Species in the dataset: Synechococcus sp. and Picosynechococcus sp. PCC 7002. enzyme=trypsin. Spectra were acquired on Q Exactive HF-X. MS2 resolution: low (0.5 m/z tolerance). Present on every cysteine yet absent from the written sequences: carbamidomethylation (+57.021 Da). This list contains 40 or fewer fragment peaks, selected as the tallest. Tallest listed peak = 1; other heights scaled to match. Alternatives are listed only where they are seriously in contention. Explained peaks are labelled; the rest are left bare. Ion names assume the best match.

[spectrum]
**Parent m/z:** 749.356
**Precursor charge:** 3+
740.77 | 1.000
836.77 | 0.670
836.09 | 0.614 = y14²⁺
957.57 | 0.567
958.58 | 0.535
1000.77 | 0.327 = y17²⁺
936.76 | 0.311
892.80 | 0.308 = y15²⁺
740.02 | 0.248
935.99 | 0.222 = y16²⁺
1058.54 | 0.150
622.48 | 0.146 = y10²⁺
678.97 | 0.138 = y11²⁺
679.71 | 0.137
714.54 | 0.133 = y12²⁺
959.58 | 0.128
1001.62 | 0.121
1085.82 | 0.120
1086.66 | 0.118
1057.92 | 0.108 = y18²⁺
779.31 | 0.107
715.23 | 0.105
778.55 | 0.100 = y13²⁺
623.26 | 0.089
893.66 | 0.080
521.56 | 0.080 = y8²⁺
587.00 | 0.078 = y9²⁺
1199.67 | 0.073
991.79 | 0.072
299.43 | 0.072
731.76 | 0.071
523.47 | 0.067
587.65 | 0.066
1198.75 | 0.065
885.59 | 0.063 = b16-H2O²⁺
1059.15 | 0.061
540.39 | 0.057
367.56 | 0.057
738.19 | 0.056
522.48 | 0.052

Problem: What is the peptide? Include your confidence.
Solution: MDESIDQALAMPVEEQQRR
ID confidence: almost certain

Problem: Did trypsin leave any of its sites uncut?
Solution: Count: 1. Location: after R18.

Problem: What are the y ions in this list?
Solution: y8, y9, y10, y11, y12, y13, y14, y15, y16, y17 and y18.